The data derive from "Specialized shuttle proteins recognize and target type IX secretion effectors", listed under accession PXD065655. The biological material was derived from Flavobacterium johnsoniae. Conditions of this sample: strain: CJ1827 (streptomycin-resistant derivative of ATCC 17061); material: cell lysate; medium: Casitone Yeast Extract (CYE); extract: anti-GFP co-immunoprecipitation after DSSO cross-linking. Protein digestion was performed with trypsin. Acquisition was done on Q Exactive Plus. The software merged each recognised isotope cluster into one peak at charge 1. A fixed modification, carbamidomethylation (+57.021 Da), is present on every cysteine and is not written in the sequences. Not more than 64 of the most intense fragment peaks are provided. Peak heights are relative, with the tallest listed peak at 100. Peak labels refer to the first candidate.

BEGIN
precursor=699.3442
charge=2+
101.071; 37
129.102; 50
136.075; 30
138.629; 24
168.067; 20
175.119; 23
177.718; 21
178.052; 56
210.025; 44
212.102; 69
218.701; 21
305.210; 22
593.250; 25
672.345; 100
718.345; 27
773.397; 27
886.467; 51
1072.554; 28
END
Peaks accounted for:
ion	m/z
imm(Q)	101.071
y1-H2O	129.102
b2	212.102
y5	672.345
y6	773.397
y7	886.467
y9	1072.554
Best candidate: NPNGELTPNWQK
Certainty: probable, 90%
PTMs: none | Molecular formula: C61H92N18O20 | Monoisotopic mass: 1396.6735 Da | Backbone bonds with an ion: 5 of 11 | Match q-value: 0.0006 | Precursor neutral mass: 1396.674 Da | Residues the ladder does not order: N1-P2, G4-E5, P8-K12